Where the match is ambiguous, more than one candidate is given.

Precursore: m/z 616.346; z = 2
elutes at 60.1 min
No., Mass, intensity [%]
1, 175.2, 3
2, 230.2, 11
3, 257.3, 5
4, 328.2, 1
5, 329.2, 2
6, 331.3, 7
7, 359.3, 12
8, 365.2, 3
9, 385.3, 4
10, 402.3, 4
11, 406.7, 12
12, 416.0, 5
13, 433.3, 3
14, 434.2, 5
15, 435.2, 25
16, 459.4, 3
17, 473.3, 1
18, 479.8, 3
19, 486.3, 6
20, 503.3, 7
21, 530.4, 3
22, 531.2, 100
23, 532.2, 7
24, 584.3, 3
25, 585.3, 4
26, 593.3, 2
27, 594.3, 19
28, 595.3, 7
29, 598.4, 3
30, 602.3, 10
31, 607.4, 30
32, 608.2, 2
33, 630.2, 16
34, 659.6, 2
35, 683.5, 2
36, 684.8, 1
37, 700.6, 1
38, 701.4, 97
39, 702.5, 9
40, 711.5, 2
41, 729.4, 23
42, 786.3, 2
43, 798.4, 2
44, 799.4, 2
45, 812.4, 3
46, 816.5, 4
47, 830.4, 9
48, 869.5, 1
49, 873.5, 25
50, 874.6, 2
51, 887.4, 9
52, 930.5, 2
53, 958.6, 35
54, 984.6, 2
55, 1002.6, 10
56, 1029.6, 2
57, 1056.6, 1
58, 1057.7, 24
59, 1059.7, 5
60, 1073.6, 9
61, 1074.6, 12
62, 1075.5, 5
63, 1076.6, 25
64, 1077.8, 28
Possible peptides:
#1 [TMT6plex]-TAAEVEQVR | very high
PTMs: a TMT 6/10/11-plex tag on the N-terminus | Monoisotopic mass: 1230.6771 Da | Intensity explained: 53% | Bonds covered: 5 of 8 | Organism: Paratrimastix pyriformis | Precursor neutral mass: 1230.677 Da | Stretches of unproven order: A2-E4, E6-Q7
Peaks accounted for:
m/z 531.2: y4
m/z 701.4: b5
m/z 958.6: b7
m/z 607.4: precursor-18^2
m/z 1057.7: b8
m/z 630.2: y5
m/z 406.7: y7-18^2
m/z 602.3: b4
m/z 830.4: y7 or b6
m/z 702.5: b5 13C
m/z 331.3: b1
m/z 532.2: y4 13C
m/z 175.2: y1
m/z 584.3: b4-18
m/z 930.5: a7
m/z 1029.6: a8

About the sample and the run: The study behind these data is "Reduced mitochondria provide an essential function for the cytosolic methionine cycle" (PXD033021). Species of origin: Paratrimastix pyriformis. Sample details: material: cells; tmt channels: differential centrifugation subcellular fractions (LOPIT). The proteins underwent trypsin digestion. The measurements used Orbitrap Fusion as the mass spectrometer and CID for fragmentation. The fragment scans are low resolution (about ±0.5 m/z).